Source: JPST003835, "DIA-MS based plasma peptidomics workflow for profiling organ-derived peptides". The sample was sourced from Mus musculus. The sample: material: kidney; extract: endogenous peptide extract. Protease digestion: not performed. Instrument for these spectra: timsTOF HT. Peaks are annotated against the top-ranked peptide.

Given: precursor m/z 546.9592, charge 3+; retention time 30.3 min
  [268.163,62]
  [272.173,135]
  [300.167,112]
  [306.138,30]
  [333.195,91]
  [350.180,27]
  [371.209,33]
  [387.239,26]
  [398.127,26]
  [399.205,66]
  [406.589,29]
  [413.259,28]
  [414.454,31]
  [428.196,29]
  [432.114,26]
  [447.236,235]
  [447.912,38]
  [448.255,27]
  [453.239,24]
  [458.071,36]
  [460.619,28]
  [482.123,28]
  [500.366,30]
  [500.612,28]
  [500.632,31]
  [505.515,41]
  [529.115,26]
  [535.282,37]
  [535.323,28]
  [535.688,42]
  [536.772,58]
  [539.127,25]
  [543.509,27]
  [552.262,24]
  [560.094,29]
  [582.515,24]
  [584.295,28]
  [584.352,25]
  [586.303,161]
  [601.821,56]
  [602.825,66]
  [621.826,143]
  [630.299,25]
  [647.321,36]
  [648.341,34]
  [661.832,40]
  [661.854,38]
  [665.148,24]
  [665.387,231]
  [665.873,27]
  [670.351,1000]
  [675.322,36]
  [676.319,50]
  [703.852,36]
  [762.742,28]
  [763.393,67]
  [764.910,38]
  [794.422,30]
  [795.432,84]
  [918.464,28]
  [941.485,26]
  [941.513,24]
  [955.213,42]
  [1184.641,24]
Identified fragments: y(11)++ (670.351), y(11)+++ (447.236), y(5) (665.387), y(9)++ (586.303), y(10)++ (621.826), a(2) (272.173), b(2) (300.167), y(5)++ (333.195), y(12)++ (763.393), internal PAVM (399.205), internal PAV (268.163), y(8)++ (536.772), y(11)-NH3++ (661.832), y(6) (794.422), internal QRK (413.259), y(7) (941.485)
Proposed peptide: IWPAVMFEPQRKH - very high
Modified residues: none; Chemical formula: C77H115N21O17S; Mass error: +3.5 ppm; Share of listed intensity explained: 61%; Bonds covered: 8 of 12; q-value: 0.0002; From protein: Alkaline ceramidase 3 (Acer3, Q9D099); Residues whose order the peaks leave open: P9-H13